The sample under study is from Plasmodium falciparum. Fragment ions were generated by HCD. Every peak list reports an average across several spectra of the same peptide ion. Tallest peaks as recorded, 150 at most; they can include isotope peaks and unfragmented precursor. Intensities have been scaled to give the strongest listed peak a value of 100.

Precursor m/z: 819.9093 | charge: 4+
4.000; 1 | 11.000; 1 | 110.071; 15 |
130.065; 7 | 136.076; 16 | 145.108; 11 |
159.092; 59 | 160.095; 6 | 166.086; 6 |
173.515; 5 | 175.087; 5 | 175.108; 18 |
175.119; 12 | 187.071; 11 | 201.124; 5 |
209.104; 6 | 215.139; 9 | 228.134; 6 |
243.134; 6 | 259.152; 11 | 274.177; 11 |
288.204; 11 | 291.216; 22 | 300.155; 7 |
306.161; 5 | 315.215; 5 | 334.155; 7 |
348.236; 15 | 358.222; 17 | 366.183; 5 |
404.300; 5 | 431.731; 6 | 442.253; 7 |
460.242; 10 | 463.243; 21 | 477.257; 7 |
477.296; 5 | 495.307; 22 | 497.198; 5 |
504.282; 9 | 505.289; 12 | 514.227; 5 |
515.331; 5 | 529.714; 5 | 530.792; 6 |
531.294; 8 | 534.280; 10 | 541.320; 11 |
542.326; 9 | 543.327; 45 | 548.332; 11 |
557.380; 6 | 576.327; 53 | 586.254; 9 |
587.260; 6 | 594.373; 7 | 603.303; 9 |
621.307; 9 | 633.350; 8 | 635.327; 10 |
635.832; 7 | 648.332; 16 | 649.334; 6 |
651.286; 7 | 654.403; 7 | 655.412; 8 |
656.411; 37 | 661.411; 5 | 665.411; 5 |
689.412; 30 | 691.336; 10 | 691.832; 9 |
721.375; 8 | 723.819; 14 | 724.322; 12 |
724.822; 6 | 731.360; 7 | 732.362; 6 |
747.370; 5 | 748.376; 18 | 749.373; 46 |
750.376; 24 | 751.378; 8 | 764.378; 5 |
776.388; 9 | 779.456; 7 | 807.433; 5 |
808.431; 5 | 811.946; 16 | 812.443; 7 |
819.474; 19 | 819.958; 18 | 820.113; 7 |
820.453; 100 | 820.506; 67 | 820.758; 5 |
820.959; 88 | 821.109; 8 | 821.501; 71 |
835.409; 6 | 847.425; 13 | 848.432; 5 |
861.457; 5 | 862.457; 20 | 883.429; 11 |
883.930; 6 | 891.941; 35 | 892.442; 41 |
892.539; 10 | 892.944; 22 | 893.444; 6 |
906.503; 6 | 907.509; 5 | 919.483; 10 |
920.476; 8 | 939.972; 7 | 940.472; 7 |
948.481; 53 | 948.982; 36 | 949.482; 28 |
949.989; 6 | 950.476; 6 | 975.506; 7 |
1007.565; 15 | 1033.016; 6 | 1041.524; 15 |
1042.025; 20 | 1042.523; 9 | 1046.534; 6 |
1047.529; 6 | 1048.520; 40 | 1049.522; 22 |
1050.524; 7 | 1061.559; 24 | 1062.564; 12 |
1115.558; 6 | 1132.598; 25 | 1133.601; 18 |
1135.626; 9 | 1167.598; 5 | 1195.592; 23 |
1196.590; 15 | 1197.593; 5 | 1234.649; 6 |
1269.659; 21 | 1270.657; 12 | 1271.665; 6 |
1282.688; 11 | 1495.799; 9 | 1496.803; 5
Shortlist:
1. [iTRAQ4plex]-QGFGSQLGEFWLGNDNIHALTAQGSSELR: 99%
Elemental formula: C141[13C]3H218N41[15N]O46; Monoisotopic mass: 3275.6081 Da; Share of listed intensity explained: 44%; Bond coverage: 19 of 28
Peak identities: H immonium at 110.07, whole tag at 145.11, W immonium at 159.09, W immonium isotope at 160.10, y1 at 175.12, GE internal at 187.07, HA internal at 209.10, LT internal at 215.14, NI internal at 228.13, EL internal at 243.13, y2 at 288.20, LGE internal at 300.16, FW-CO internal at 306.16, FW internal at 334.16, b3 at 477.26, y4 at 504.28, b4 at 534.28, b5-H2O at 603.30, b5 at 621.31, y12++ at 635.33, y12++ isotope at 635.83, y6 at 648.33, y6 isotope at 649.33, a6 at 721.38, b6-H2O at 731.36, b6-H2O isotope at 732.36, b6 at 749.37, b6 isotope at 750.38, b6 2nd isotope at 751.38, y7 at 776.39, y8 at 847.43, y8 isotope at 848.43, b7 at 862.46, y17-NH3++ at 883.43, y17-NH3++ isotope at 883.93, y17++ at 891.94, y17++ isotope at 892.44, y17++ 2nd isotope at 892.94, y17++ 3rd isotope at 893.44, b8 at 919.48, b8 isotope at 920.48, y18-NH3++ at 939.97, y18-NH3++ isotope at 940.47, y9 at 948.48, y9 isotope at 949.48, y9 2nd isotope at 950.48, y19-NH3++ at 1033.02, y19++ at 1041.52, y19++ isotope at 1042.03, y19++ 2nd isotope at 1042.52, b9 at 1048.52, b9 isotope at 1049.52, b9 2nd isotope at 1050.52, y10 at 1061.56, y10 isotope at 1062.56, y11-NH3 at 1115.56, y11 at 1132.60, y11 isotope at 1133.60, a10 at 1167.60, b10 at 1195.59, b10 isotope at 1196.59, b10 2nd isotope at 1197.59, y12 at 1269.66, y12 isotope at 1270.66, y12 2nd isotope at 1271.67